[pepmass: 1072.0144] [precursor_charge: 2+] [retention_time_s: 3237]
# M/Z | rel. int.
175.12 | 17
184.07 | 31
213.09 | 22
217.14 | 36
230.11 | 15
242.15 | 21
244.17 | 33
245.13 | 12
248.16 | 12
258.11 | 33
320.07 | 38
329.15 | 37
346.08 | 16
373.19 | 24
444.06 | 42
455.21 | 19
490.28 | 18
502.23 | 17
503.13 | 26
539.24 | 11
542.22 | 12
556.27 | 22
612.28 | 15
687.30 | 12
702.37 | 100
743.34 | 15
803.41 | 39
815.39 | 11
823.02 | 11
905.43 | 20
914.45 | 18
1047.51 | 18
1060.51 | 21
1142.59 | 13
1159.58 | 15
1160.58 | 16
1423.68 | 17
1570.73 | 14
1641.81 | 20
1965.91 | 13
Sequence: MIQEAFTYVEQTPDLETK 99%
Explained intensity: 58%
Bonds covered: 11 of 17
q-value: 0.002
Measured neutral mass: 2142.014 Da
Marked peaks: y(6) (702.37); y(7) (803.41); internal QEA (329.15); a(2) (217.14); internal QE (258.11); b(3) (373.19); internal PD (213.09); y(9) (1060.51); internal IQ (242.15); y(14) (1641.81); internal PDLE (455.21); y(4) (490.28); y(8)-NH3 (914.45); y(12) (1423.68); b(4) (502.23); y(10) isotope (1160.58); y(10) (1159.58); internal QT (230.11); y(13) (1570.73); y(2) (248.16); b(2) (245.13)

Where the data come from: The digestion used trypsin. Spectrometer: Orbitrap Fusion Lumos.